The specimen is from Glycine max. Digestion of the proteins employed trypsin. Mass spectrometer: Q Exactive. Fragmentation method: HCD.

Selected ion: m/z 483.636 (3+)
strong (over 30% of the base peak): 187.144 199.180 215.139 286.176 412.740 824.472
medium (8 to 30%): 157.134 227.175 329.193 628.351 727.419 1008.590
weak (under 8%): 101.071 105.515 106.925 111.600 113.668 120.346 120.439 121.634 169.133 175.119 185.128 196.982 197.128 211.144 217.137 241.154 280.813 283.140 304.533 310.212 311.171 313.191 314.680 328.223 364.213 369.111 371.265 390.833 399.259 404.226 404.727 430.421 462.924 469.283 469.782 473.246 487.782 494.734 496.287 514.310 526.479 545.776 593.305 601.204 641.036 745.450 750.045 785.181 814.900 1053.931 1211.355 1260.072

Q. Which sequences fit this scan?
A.
* LITLAIPVNK[Carbamidomethyl]PGR 0.90

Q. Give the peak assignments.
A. 157.134 (LA-CO internal) | 169.133 (PV-CO internal) | 175.119 (y1+) | 185.128 (LA internal) | 187.144 (IT-CO internal) | 197.128 (PV internal) | 199.180 (a2+) | 211.144 (IP internal) | 215.139 (IT internal) | 227.175 (b2+) | 286.176 (TLA internal) | 310.212 (b3-H2O+) | 311.171 (PVN internal) | 314.680 (y5++) | 328.223 (b3+) | 329.193 (y3+) | 364.213 (y6++) | 399.259 (ITLA internal) | 404.226 (y7-NH3++) | 412.740 (y7++) | 469.283 (y8++) | 496.287 (y9-NH3++) | 514.310 (y4+) | 628.351 (y5+) | 727.419 (y6+) | 824.472 (y7+) | 1008.590 (y9+)

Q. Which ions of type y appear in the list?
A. y1, y3, y4, y5, y6, y7, y8 and y9.